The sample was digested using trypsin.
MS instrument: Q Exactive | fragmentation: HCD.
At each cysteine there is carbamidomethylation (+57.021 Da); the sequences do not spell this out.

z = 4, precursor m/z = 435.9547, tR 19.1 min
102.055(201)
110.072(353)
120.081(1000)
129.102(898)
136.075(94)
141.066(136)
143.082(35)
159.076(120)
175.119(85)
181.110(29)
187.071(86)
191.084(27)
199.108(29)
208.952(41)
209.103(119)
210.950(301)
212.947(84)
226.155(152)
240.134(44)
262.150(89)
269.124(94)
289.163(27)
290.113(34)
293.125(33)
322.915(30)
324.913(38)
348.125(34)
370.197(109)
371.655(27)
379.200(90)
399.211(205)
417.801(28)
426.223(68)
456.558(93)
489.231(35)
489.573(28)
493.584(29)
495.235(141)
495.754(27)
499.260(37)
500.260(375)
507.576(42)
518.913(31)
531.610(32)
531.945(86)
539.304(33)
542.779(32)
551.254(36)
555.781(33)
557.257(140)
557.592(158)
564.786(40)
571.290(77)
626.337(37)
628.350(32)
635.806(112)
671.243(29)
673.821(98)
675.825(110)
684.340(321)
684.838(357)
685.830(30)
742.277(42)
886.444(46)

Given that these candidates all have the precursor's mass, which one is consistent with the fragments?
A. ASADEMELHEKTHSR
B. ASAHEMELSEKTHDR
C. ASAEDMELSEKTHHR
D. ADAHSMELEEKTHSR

Choose D, ADAHSMELEEKTHSR.

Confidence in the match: 0.99
Peak labels: 102.06 E immonium; 110.07 H immonium; 159.08 a2; 175.12 y1; 187.07 b2; 262.15 y2; 370.20 y6-18^2+; 379.20 y6^2+; 399.21 y3; 495.24 y12^3+; 500.26 y4; 518.91 y13^3+; 555.78 y9-18^2+; 557.26 y14^3+; 557.59 y14^3+ 13C; 564.79 y9^2+; 628.35 y5; 673.82 y11^2+; 742.28 b7; 886.44 y7